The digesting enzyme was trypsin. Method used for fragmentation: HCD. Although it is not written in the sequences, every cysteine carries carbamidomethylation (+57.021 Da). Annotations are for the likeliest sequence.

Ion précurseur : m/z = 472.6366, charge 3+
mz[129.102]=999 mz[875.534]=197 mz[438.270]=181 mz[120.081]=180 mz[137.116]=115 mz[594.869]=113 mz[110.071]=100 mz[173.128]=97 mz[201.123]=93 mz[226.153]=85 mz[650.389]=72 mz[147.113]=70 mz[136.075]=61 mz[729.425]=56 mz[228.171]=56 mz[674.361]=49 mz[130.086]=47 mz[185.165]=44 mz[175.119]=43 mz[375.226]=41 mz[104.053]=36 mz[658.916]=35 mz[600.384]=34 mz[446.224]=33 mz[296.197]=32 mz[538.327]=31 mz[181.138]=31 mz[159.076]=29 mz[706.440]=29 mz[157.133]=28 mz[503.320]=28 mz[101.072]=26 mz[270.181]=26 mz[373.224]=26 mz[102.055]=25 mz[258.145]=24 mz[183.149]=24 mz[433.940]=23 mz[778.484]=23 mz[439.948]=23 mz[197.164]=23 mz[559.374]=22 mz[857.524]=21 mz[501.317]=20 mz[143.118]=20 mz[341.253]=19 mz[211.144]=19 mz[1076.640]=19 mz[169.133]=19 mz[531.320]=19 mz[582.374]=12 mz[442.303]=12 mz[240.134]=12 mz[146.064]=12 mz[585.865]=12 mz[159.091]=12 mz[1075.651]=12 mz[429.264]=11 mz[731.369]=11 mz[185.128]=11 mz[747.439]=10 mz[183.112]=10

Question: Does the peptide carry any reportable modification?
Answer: The answer is no.

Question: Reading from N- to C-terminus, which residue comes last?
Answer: Lysine, K.

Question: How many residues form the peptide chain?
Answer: Residue count: 12.

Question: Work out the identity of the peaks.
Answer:
147.113  y1 +K
375.226  y3 +VE
503.320  y4 +K
650.389  y5 +F
778.484  y6 +K
875.534  y7 +P
438.270  y7^2+
1075.651  y9 +SI
538.327  y9^2+
594.869  y10^2+ +L
658.916  y11^2+ +K
228.171  b2 +VK
341.253  b3 +L
129.102  y1-H2O
130.086  y1-NH3
258.145  y2-H2O
857.524  y7-H2O
429.264  y7-H2O^2+
585.865  y10-H2O^2+
211.144  b2-NH3
373.224  internal PKF
442.303  internal KLSI
501.317  internal PKFK
600.384  internal PKFKV
729.425  internal PKFKVE
102.055  imm(E)
120.081  imm(F)

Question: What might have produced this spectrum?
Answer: VKLSIPKFKVEK, 0.99

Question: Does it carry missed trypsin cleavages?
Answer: Missed cleavage count: 3; located after K2, K7 and K9.